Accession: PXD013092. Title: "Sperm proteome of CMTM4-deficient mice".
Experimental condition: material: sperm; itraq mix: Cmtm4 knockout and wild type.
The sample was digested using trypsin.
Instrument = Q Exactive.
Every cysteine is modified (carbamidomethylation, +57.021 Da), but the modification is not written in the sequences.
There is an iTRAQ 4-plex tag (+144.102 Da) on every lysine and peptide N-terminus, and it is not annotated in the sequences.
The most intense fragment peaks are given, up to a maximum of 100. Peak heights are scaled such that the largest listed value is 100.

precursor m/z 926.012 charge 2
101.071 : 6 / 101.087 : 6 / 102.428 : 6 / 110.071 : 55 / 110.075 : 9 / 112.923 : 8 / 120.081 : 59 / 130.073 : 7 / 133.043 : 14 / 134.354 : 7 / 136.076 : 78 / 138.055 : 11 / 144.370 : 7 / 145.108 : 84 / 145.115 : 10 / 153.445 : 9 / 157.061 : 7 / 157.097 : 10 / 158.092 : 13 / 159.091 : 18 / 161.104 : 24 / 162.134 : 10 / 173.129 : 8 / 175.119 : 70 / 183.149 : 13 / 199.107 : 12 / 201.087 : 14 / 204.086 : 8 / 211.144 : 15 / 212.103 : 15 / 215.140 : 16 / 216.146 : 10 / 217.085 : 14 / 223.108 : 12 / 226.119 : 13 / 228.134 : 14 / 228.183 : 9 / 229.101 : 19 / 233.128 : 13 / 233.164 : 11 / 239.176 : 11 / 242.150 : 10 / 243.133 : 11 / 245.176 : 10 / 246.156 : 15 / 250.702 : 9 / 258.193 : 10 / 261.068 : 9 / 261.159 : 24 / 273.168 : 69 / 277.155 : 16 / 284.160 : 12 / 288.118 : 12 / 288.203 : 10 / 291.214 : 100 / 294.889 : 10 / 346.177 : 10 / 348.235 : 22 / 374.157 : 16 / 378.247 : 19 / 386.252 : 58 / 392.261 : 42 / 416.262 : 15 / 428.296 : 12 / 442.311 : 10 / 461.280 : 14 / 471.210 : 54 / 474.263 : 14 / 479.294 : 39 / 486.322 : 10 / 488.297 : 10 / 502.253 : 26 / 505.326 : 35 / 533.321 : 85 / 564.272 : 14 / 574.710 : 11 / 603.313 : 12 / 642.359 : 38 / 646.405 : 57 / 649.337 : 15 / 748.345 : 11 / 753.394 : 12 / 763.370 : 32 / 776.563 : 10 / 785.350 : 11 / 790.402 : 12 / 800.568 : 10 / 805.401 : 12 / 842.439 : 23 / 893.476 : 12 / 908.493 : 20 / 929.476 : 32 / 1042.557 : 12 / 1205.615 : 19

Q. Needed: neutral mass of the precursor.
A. 1850.009 Da, calculated as (m/z − 1.00728) × 2.

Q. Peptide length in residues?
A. Length: 13 residues.

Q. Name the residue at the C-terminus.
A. K (lysine).

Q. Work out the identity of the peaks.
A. 101.071 (immonium Q); 120.081 (immonium F); 136.076 (immonium Y); 145.108 (whole tag); 201.087 (internal AE); 233.164 (internal LF-CO); 245.176 (a1); 261.159 (internal LF); 273.168 (b1); 277.155 (internal LY); 288.118 (internal SAE); 291.214 (y1); 386.252 (b2); 392.261 (y2); 461.280 (y3-H2O); 479.294 (y3); 505.326 (a3); 533.321 (b3); 603.313 (y9++); 642.359 (y4); 646.405 (b4); 753.394 (y5-H2O); 842.439 (y6); 929.476 (y7); 1042.557 (y8); 1205.615 (y9)

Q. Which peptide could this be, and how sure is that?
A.
#1 QLFLYLSAEYSTK [high]

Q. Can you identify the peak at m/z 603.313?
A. The m/z 603.313 peak is y9++, meaning the last 9 residues (YLSAEYSTK), charge 2+.

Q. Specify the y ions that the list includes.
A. y1, y2, y3, y4, y6, y7, y8 and y9.

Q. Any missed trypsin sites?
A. No site was missed.

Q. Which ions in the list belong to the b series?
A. b1, b2, b3 and b4.